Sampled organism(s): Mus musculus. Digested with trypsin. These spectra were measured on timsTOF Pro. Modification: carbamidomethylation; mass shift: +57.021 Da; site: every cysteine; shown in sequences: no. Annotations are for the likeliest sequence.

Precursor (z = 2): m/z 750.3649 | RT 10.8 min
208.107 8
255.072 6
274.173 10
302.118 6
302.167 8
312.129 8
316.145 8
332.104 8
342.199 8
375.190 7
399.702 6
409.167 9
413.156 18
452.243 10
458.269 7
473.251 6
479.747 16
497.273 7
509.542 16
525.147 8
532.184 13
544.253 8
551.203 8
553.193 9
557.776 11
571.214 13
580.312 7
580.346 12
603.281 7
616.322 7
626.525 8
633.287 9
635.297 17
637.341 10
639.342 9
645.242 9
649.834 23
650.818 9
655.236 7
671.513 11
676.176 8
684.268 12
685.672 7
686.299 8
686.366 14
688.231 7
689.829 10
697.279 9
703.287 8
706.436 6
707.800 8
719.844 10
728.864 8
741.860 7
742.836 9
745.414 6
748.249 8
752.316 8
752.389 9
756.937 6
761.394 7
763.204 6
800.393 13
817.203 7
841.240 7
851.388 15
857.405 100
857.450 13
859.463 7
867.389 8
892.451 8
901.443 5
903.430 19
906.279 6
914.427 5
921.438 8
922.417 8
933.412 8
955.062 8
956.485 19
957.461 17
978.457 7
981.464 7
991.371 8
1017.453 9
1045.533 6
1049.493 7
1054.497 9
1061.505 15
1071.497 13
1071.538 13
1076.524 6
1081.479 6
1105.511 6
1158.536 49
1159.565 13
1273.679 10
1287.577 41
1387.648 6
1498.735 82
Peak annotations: 800.393 = y6, 857.405 = y7 +G, 956.485 = y8 +V, 1071.497 = y9 +D, 1158.536 = y10 +S, 1287.577 = y11 +E, 342.199 = b3 +IVE, 544.253 = b5 +SD, 1049.493 = b10, 1054.497 = y9-NH3, 635.297 = y11-H2O++, 741.860 = p-NH3++, 332.104 = int ESD
Peptide call: IVESDVGDSFYIR
Estimated confidence: 0.99
Competing matches: none in contention
Elemental formula: C67H102N16O23
Monoisotopic mass: 1498.7304 Da
Error: -10.1 ppm
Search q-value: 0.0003
Source protein: Tight junction protein 1 (Tjp1, P39447)
Protein positions: 510-522
Species: Mus musculus
Neutral mass: 1498.715 Da
Order not shown by the fragments: I1-V2, D8-F10, Y11-R13